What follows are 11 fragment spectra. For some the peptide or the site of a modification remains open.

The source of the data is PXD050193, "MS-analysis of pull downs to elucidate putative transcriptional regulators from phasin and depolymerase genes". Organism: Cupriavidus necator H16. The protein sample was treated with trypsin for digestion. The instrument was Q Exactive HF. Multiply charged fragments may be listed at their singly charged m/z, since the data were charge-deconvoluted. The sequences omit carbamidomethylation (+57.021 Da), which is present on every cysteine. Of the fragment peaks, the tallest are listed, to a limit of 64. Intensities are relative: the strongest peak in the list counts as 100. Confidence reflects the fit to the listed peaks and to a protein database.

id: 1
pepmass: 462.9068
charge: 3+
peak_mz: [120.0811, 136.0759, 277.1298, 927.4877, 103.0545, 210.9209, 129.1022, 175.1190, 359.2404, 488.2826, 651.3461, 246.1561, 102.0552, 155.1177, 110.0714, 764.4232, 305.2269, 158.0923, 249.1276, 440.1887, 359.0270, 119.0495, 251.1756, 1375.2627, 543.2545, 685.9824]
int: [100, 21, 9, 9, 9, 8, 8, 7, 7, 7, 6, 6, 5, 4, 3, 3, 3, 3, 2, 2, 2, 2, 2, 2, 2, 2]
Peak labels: none made
Putative IDs: not identified

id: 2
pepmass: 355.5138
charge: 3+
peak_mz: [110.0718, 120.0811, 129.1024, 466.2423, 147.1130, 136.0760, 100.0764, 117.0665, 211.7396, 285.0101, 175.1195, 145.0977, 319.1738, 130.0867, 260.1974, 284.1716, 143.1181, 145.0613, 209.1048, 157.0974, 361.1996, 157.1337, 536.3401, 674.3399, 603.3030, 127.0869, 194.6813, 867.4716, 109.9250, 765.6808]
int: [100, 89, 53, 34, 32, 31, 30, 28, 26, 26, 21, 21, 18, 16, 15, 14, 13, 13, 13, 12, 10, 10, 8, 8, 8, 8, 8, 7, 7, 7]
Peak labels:
175.1195: y1+
319.1738: y3+
466.2423: y4+
603.3030: y5+
674.3399: y6+
145.0613: b2+
117.0665: a2+
129.1024: int. GV-CO
157.0974: int. GV
209.1048: int. AH
110.0718: imm H
120.0811: imm F
Putative IDs:
* SGVFAHFGSR (high, 98%)
Mods: none; Calculated monoisotopic mass: 1063.5199 Da; Backbone bonds with an ion: 6 of 9

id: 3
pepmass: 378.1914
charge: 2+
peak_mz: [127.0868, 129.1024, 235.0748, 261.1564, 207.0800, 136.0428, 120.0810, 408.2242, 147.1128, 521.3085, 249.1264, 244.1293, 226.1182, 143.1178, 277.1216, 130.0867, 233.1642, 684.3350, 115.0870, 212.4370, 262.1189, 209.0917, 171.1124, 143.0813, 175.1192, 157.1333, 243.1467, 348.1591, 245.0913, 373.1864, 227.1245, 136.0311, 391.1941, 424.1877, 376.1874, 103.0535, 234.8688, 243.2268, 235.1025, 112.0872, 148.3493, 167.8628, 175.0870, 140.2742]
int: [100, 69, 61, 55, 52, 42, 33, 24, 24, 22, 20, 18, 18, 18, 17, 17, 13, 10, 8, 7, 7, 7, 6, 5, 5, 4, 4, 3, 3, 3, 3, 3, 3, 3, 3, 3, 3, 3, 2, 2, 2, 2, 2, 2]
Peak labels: none made
Putative IDs: unidentified

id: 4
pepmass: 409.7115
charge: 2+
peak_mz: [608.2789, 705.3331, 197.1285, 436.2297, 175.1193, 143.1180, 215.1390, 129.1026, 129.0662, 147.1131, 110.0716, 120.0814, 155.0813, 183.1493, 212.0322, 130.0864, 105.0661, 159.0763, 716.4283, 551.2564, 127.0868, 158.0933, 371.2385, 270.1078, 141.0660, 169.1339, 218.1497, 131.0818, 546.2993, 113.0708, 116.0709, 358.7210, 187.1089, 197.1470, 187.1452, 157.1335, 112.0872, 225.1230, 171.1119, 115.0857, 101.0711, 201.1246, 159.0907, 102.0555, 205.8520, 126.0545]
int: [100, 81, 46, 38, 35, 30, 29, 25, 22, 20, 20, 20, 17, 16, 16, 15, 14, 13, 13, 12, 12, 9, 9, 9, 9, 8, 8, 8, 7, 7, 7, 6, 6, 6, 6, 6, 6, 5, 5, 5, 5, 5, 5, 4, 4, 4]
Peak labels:
175.1193: y1+
436.2297: y3+
551.2564: y4+
608.2789: y5+
705.3331: y6+
158.0933: y1-NH3+
183.1493: a2+
127.0868: int. PG-CO
155.0813: int. PG
270.1078: int. PGD
112.0872: imm R-NH3
120.0814: imm F
Putative IDs:
* LPGDFNR (fairly high, 90%)
Mods: none; Calculated monoisotopic mass: 817.4083 Da; Backbone bonds with an ion: 5 of 6; Protein: Outer membrane receptor, TonB dependent (fhuE, Q0K0L0); Position in protein: 665-671

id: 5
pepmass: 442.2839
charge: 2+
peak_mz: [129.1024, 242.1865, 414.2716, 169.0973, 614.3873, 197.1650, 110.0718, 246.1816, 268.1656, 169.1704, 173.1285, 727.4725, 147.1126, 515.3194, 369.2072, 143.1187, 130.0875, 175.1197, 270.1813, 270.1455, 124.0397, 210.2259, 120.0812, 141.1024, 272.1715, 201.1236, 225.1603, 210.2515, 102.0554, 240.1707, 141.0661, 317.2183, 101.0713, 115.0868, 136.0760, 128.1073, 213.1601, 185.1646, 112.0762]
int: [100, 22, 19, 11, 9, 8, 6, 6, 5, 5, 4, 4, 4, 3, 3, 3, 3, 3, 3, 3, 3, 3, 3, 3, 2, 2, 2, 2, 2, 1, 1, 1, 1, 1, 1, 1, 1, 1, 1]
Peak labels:
147.1126: y1+
317.2183: y3+
414.2716: y4+
129.1024: y1-H2O+
130.0875: y1-NH3+
201.1236: y2-NH3+
Putative IDs:
* KDILPVAK (low, 55%)
* something else (low, 45%)

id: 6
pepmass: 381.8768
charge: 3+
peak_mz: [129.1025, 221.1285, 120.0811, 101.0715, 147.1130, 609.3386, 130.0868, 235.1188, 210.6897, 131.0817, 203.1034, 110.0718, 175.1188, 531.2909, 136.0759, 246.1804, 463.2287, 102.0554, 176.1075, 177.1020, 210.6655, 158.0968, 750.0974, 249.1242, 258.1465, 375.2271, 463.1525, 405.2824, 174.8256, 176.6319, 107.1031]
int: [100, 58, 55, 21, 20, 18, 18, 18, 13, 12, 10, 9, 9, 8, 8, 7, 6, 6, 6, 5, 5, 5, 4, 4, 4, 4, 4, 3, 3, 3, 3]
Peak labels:
147.1130: y1+
246.1804: y2+
375.2271: y3+
609.3386: y5+
249.1242: b2+
129.1025: y1-H2O+
130.0868: y1-NH3+
221.1285: a2+
235.1188: int. PH
463.2287: int. PHEV
102.0554: imm E
110.0718: imm H
120.0811: imm F
Putative IDs:
* TFSAKPHEVK (fairly high, 90%)
Mods: none; Calculated monoisotopic mass: 1142.6084 Da; Backbone bonds with an ion: 5 of 9; Protein: Large ribosomal subunit protein uL13 (rplM, Q0KED9); Position in protein: 3-12

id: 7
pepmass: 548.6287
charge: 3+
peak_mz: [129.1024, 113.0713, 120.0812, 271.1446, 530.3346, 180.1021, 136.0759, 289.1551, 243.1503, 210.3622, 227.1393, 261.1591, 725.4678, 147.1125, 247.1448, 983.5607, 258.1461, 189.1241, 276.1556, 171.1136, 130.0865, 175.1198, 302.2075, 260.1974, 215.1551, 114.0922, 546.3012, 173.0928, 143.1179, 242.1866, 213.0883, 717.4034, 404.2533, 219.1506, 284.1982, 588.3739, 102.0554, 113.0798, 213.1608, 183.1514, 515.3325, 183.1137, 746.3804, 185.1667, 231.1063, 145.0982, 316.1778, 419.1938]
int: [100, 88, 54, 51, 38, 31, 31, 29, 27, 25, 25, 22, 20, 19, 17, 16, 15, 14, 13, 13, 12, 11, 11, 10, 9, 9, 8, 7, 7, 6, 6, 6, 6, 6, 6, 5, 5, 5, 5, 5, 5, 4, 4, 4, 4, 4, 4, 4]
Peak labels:
147.1125: y1+
276.1556: y2+
404.2533: y3+
588.3739: y5+
717.4034: y6+
129.1024: y1-H2O+
130.0865: y1-NH3+
258.1461: y2-H2O+
102.0554: imm E
120.0812: imm F
136.0759: imm Y
Putative IDs:
* LM(+15.99)TAYLAFEALKEK (fairly high, 85%)
* something else (very low, 15%)
Mods: oxidation on M2; Calculated monoisotopic mass: 1642.8640 Da; Backbone bonds with an ion: 5 of 13; Protein: serine-type D-Ala-D-Ala carboxypeptidase (dac, Q0KEW8); Position in protein: 74-87

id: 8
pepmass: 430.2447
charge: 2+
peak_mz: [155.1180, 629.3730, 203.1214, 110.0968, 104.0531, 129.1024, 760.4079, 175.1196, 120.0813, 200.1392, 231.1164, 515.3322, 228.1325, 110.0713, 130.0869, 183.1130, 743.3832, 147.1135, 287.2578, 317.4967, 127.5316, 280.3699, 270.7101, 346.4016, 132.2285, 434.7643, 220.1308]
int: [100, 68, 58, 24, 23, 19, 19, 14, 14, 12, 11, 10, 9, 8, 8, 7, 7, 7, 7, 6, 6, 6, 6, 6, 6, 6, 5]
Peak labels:
175.1196: y1+
515.3322: y4+
629.3730: y5+
760.4079: y6+
231.1164: b2+
743.3832: y6-NH3+
203.1214: a2+
200.1392: int. NL-CO
228.1325: int. NL
104.0531: imm M
Putative IDs:
* VMNLNIR (fairly high, 85%)
* something else (very low, 15%)
Mods: none; Calculated monoisotopic mass: 858.4746 Da; Backbone bonds with an ion: 4 of 6; Protein: SDR family oxidoreductase (H16_A1531, Q0KBF8); Position in protein: 116-122

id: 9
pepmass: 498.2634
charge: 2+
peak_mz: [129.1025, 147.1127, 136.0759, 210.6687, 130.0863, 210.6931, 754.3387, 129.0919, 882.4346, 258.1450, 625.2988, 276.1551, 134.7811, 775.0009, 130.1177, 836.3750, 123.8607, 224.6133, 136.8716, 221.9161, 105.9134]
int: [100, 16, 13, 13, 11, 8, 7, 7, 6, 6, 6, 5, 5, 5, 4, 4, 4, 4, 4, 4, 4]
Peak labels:
147.1127: y1+
276.1551: y2+
625.2988: y4+
754.3387: y5+
882.4346: y6+
129.1025: y1-H2O+
130.0863: y1-NH3+
258.1450: y2-H2O+
136.0759: imm Y
Putative IDs:
* IKEWYEK (fairly high, 95%)
Mods: none; Calculated monoisotopic mass: 994.5124 Da; Backbone bonds with an ion: 5 of 6; Protein: Keratin, type I cytoskeletal 10 (KRT10, P13645); Position in protein: 178-184

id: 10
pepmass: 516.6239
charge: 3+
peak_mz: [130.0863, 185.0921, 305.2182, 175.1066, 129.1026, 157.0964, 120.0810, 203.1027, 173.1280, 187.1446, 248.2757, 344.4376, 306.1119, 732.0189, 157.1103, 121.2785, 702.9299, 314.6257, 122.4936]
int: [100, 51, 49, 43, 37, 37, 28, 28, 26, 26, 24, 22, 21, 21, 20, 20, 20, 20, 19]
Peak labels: none made
Putative IDs: no peptide assigned

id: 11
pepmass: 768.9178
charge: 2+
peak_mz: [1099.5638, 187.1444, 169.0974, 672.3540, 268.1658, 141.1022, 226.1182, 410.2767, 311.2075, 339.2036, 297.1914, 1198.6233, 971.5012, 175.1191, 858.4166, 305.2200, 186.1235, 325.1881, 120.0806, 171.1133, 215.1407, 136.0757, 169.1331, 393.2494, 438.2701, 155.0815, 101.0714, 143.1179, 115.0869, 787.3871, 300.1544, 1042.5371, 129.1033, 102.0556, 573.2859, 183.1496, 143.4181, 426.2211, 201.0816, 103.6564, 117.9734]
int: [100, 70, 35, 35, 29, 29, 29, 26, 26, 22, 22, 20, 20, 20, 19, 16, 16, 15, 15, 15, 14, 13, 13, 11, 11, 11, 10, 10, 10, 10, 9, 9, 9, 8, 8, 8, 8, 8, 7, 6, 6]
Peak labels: none made
Putative IDs: unidentified